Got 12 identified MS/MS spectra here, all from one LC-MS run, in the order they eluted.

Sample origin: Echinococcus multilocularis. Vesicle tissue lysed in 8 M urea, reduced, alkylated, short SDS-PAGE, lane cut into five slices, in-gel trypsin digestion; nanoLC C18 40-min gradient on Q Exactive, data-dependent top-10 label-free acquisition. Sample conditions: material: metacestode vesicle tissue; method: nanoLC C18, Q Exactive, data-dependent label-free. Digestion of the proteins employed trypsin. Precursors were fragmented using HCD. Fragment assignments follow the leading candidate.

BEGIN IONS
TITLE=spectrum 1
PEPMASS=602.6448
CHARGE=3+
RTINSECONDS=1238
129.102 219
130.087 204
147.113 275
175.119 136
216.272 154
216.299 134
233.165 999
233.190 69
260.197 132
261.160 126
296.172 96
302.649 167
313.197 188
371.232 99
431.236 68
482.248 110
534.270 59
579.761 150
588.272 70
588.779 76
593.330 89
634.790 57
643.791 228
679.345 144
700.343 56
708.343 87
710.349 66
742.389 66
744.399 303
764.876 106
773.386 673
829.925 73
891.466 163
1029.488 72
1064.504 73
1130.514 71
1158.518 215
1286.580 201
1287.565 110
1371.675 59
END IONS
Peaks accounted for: y1 +K = 147.113, y2 +I = 260.197, y11²⁺ = 679.345, y13²⁺ +ST = 773.386, y14²⁺ +I = 829.925, b2 +FI = 261.160, y1-H2O = 129.102, y1-NH3 = 130.087, y3-NH3 = 371.232, a2 = 233.165, internal STHR = 482.248
Potential peptides: {"FISTHRPEYSAEQIK": "highly likely, 90%"}
Mods: none; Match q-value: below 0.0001; Residues whose order the peaks leave open: S3-T4, H5-Q13

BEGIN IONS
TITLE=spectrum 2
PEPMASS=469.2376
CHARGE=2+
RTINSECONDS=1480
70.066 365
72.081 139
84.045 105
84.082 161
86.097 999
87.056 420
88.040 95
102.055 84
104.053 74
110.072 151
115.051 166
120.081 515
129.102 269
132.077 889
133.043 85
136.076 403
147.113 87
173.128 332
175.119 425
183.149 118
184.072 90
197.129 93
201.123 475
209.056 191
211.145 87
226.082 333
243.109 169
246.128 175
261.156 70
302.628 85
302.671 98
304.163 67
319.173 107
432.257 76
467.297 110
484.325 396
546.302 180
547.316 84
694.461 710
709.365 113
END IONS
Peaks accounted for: y1 +R = 175.119, y3 +GS = 319.173, y4 +L = 432.257, y5 +N = 546.302, y6 +Y = 709.365, a1 = 88.040, a2 = 201.123, immonium L/I = 86.097, immonium N = 87.056, immonium Y = 136.076
Potential peptides: {"DLYNLGSR": "highly likely, 90%"}
Mods: none; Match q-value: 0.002; Residues whose order the peaks leave open: D1-L2, G6-S7

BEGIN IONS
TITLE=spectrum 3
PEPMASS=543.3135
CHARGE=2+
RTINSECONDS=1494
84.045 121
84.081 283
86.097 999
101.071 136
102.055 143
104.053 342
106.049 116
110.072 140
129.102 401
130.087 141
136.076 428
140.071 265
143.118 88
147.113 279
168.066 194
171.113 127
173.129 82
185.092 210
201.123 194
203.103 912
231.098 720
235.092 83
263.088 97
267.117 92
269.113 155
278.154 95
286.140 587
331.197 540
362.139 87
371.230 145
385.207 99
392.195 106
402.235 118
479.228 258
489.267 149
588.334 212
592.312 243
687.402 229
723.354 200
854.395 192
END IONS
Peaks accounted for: y1 +K = 147.113, y3 +PS = 331.197, y4 +A = 402.235, y5 +S = 489.267, y6 +V = 588.334, y7 +V = 687.402, b2 +LG = 171.113, b3 +D = 286.140, y1-H2O = 129.102, y1-NH3 = 130.087, y4-NH3 = 385.207, a2 = 143.118, immonium K-NH3 = 84.081, immonium L/I = 86.097
Potential peptides: {"LGDIVVSAPSK": "almost certain, 99%"}
Mods: none; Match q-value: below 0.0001; Residues whose order the peaks leave open: L1-G2, P9-S10
Probably co-isolated: TEMMLSNMK (2+, m/z 542.75): b2 = 231.098, y2 = 278.154, b3 = 362.139, y3 = 392.195, y4 = 479.228, y5 = 592.312, y6 = 723.354, y7 = 854.395

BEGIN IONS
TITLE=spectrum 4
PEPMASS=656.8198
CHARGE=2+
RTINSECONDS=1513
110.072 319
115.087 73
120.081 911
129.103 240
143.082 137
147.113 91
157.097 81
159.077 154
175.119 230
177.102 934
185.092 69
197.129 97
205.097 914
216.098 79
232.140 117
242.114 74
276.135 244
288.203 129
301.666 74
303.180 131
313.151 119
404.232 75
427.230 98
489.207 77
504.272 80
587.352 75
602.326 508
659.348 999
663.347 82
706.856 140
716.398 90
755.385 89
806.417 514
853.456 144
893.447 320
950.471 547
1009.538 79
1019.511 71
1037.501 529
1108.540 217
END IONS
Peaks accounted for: y1 +R = 175.119, y2 +G = 232.140, y3 +A = 303.180, y6 +PTT = 602.326, y7 +G = 659.348, y8 +F = 806.417, y9 +S = 893.447, y10 +G = 950.471, y11 +S = 1037.501, y12 +A = 1108.540, b2 +GF = 205.097, b3 +A = 276.135, b6-H2O = 489.207, a2 = 177.102, internal AS = 159.077, internal ASG = 216.098, immonium F = 120.081
Potential peptides: {"GFASGSFGPTTAGR": "almost certain, 99%"}
Mods: none; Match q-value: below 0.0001; Residues whose order the peaks leave open: G1-F2, P9-T11

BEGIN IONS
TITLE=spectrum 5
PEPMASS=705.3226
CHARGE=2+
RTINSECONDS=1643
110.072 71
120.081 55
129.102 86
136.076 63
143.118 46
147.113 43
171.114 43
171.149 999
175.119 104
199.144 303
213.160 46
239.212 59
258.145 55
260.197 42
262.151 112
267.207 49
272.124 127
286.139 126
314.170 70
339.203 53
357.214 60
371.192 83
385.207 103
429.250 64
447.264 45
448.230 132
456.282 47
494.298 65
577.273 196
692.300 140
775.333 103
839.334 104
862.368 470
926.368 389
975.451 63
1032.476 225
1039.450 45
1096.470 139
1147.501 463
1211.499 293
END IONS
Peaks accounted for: y1 +R = 175.119, y2 +S = 262.151, y3 +W = 448.230, y4 +E = 577.273, y5 +D = 692.300, y6 +M(ox) = 839.334, y7 +S = 926.368, y8 +L = 1039.450, y9 +G = 1096.470, y10 +D = 1211.499, b2 +VV = 199.144, b3 +D = 314.170, b4 +G = 371.192, y6-CH4SO = 775.333, y7-CH4SO = 862.368, y8-CH4SO = 975.451, y9-CH4SO = 1032.476, y10-CH4SO = 1147.501, a2 = 171.149, internal GL-CO = 143.118, internal GL = 171.114, internal GLS = 258.145, internal VDG = 272.124, internal DGL = 286.139, internal VDGL = 385.207
Potential peptides: {"VVDGLSM(ox)DEWSR": "almost certain, 99%"}
Mods: oxidation on M7; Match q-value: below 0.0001; Residues whose order the peaks leave open: none

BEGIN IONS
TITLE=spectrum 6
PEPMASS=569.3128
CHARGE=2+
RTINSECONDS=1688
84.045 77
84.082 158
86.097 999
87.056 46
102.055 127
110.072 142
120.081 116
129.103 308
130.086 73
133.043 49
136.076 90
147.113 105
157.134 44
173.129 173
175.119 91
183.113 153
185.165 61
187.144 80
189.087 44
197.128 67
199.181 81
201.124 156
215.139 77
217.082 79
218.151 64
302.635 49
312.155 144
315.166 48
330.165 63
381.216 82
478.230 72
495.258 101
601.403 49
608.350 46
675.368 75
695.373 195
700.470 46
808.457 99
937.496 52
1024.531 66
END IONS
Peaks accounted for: y1 +K = 147.113, y2 +A = 218.151, y3 +Y = 381.216, y4 +N = 495.258, y5 +L = 608.350, y6 +S = 695.373, y7 +I = 808.457, y8 +E = 937.496, y9 +S = 1024.531, b2 +LS = 201.124, b3 +E = 330.165, y1-H2O = 129.103, y1-NH3 = 130.086, y4-NH3 = 478.230, b2-H2O = 183.113, b3-H2O = 312.155, a2 = 173.129, internal SE-CO = 189.087, internal SE = 217.082, internal SLN = 315.166, immonium E-H2O = 84.045, immonium K-NH3 = 84.082, immonium L/I = 86.097, immonium N = 87.056, immonium E = 102.055, immonium Y = 136.076
Potential peptides: {"LSEISLNYAK": "almost certain, 99%"}
Mods: none; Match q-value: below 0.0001; Residues whose order the peaks leave open: none

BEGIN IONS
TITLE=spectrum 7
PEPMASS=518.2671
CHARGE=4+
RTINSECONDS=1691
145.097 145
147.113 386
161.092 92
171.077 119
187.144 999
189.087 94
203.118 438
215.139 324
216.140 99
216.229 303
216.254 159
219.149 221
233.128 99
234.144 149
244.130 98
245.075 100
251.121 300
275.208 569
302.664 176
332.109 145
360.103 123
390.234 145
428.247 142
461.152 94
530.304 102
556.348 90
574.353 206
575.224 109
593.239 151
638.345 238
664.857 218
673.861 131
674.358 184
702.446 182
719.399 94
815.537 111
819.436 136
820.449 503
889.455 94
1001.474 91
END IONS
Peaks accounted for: y1 +K = 147.113, y2 +K = 275.208, y3 +D = 390.234, y5 +AI = 574.353, y6 +K = 702.446, y7 +I = 815.537, y9²⁺ +DE = 530.304, y11²⁺ +TD = 638.345, y12²⁺ +A = 673.861, y5-H2O = 556.348, y12-H2O²⁺ = 664.857, b6-H2O = 593.239, a2 = 251.121, internal TDD = 332.109, internal DDE = 360.103, internal KAID = 428.247, internal TDDE = 461.152, y12²⁺+i = 674.358
Potential peptides: {"FMTSSGLATDDEIKAIDKK": "almost certain, 99%"}
Mods: none; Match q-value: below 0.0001; Residues whose order the peaks leave open: F1-L7, T9-D10, D11-E12, A15-I16

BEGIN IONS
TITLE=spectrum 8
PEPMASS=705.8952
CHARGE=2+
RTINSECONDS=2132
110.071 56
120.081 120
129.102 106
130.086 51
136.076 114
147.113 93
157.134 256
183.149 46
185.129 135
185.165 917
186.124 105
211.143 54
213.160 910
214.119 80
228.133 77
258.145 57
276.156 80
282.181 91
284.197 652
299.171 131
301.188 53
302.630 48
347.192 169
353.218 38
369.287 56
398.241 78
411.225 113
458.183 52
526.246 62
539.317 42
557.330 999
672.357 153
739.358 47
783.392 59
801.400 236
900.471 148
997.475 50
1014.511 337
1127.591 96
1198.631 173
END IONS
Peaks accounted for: y1 +K = 147.113, y2 +E = 276.156, y3 +A = 347.192, y5 +PL = 557.330, y6 +D = 672.357, y7 +E = 801.400, y8 +V = 900.471, y9 +N = 1014.511, y10 +I = 1127.591, y11 +A = 1198.631, b2 +VI = 213.160, b3 +A = 284.197, y1-H2O = 129.102, y1-NH3 = 130.086, y2-H2O = 258.145, y5-H2O = 539.317, y7-H2O = 783.392, y9-NH3 = 997.475, a2 = 185.165, internal IA-CO = 157.134, internal PL-CO = 183.149, internal IA = 185.129, internal NV-CO = 186.124, internal PL = 211.143, internal NV = 214.119, internal IN = 228.133, internal PLA = 282.181, internal AIN = 299.171, internal AINV = 398.241, internal PLAE = 411.225
Potential peptides: {"VIAINVEDPLAEK": "almost certain, 99%"}
Mods: none; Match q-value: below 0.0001; Residues whose order the peaks leave open: V1-I2, P9-L10

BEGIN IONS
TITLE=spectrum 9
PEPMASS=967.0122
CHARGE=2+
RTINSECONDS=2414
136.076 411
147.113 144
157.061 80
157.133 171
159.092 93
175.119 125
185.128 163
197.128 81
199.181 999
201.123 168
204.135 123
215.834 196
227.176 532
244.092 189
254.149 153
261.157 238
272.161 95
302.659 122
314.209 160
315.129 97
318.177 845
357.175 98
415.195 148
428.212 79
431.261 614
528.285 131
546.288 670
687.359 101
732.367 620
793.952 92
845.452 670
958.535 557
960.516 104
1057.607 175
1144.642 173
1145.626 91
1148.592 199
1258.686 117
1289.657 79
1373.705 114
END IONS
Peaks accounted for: y1 +K = 147.113, y2 +G = 204.135, y3 +G = 261.157, y4 +G = 318.177, y5 +I = 431.261, y6 +D = 546.288, y7 +W = 732.367, y8 +L = 845.452, y9 +I = 958.535, y10 +V = 1057.607, y11 +S = 1144.642, y12 +N = 1258.686, y13 +D = 1373.705, y13²⁺ = 687.359, b2 +LI = 227.176, b3 +S = 314.209, a2 = 199.181, internal IS = 201.123, internal LWD = 415.195, internal ILWD = 528.285, immonium W = 159.092
Potential peptides: {"LISSSADNSVILWDIGGGK picked at isotope +1": "highly likely, 90%"}
Mods: none; Residues whose order the peaks leave open: S4-A6

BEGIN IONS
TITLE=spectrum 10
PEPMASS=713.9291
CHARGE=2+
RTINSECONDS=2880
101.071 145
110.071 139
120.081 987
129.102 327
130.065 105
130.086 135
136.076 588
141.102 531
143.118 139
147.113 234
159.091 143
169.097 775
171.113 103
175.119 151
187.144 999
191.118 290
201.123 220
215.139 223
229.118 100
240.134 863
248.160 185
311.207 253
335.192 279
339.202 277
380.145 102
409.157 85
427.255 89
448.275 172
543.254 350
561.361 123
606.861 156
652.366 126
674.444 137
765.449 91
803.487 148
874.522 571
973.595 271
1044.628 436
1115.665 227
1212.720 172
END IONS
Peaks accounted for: y1 +K = 147.113, y2 +T = 248.160, y3 +S = 335.192, y4 +L = 448.275, y5 +L = 561.361, y6 +L = 674.444, y7 +E = 803.487, y8 +A = 874.522, y9 +V = 973.595, y10 +A = 1044.628, y11 +A = 1115.665, y12 +P = 1212.720, y12²⁺ = 606.861, b2 +TL = 215.139, y1-H2O = 129.102, y1-NH3 = 130.086, a2 = 187.144, internal PAA = 240.134, internal PAAV = 339.202, internal AELL = 427.255
Potential peptides: {"TLPAAVAELLLSTK": "almost certain, 99%"}
Mods: none; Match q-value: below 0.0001; Residues whose order the peaks leave open: T1-L2

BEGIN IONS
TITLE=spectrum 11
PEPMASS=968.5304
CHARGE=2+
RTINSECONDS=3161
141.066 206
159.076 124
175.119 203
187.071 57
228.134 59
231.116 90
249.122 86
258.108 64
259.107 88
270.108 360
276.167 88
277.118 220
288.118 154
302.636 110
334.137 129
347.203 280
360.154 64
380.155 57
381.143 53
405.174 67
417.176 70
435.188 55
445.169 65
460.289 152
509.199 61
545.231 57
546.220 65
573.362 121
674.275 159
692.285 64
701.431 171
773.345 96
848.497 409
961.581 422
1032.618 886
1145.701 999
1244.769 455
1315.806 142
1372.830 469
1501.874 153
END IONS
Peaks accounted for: y1 +R = 175.119, y2 +T = 276.167, y3 +A = 347.203, y4 +L = 460.289, y6 +QL = 701.431, y7 +F = 848.497, y8 +L = 961.581, y9 +A = 1032.618, y10 +I = 1145.701, y11 +V = 1244.769, y12 +A = 1315.806, y13 +G = 1372.830, y14 +E = 1501.874, b2 +GT = 159.076, b3 +E = 288.118, b4 +F = 435.188, b7 +EGA = 692.285, b2-H2O = 141.066, b3-H2O = 270.108, b4-H2O = 417.176, b5-H2O = 546.220, b7-H2O = 674.275, b8-H2O = 773.345, internal EG = 187.071, internal GAV = 228.134, internal EF-CO = 249.122, internal EGA = 258.108, internal EF-H2O = 259.107, internal EF = 277.118, internal FEG = 334.137, internal FEGA = 405.174
Potential peptides: {"GTEFEGAVIALFQLLATR": "almost certain, 99%"}
Mods: none; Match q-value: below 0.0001; Residues whose order the peaks leave open: G1-T2, Q13-L14

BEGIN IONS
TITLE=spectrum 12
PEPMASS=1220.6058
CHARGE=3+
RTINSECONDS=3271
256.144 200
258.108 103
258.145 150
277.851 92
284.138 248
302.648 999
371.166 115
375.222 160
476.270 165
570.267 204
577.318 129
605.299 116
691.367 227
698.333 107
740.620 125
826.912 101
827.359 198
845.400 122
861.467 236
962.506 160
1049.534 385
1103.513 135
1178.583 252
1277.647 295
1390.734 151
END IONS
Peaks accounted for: y3 +VEK = 375.222, y4 +T = 476.270, y5 +T = 577.318, y6 +N = 691.367, y8 +GI = 861.467, y9 +T = 962.506, y10 +S = 1049.534, y11 +E = 1178.583, y12 +V = 1277.647, y13 +I = 1390.734, y2-H2O = 258.145, internal PW-CO = 256.144, internal QE = 258.108, internal PW = 284.138, internal PWS = 371.166, internal PWSQA = 570.267
Potential peptides: {"ITVFQEM(ox)SASAVPWSQAGAEYIVESTGINTTVEK": "highly likely, 90%"}
Mods: oxidation on M7; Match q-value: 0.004; Residues whose order the peaks leave open: I1-Y21, G27-I28, V32-K34